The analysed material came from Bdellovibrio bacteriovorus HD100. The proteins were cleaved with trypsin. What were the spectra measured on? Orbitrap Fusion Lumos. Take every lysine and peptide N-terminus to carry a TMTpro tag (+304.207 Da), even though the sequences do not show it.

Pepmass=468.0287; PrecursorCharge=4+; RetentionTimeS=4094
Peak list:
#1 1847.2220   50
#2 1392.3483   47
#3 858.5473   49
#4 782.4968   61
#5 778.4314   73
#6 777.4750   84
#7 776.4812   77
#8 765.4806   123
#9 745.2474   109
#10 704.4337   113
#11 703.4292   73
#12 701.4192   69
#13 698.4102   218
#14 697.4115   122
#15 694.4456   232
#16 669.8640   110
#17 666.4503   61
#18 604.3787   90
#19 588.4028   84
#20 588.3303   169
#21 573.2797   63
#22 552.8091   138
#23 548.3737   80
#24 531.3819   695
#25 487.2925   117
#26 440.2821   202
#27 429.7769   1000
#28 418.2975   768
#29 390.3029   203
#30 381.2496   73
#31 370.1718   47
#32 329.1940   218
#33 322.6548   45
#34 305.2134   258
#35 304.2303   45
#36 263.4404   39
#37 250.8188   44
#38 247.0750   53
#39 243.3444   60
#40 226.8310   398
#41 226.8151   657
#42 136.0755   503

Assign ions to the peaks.
- 329.1940: y3 +PGR
- 381.2496: y4++ +K
- 858.5473: y5 +P
- 429.7769: y5++
- 487.2925: y6++ +D
- 552.8091: y7++ +M
- 588.3303: y8++ +A
- 669.8640: y9++ +Y
- 418.2975: b1 +I
- 531.3819: b2 +I
- 694.4456: b3 +Y
- 765.4806: b4 +A
- 390.3029: a1
- 666.4503: a3
- 247.0750: int MD
- 136.0755: Y immonium
- 305.2134: intact tag

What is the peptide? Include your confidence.
IIYAMDPKPGR 99%

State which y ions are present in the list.
y3, y4, y5, y6, y7, y8 and y9.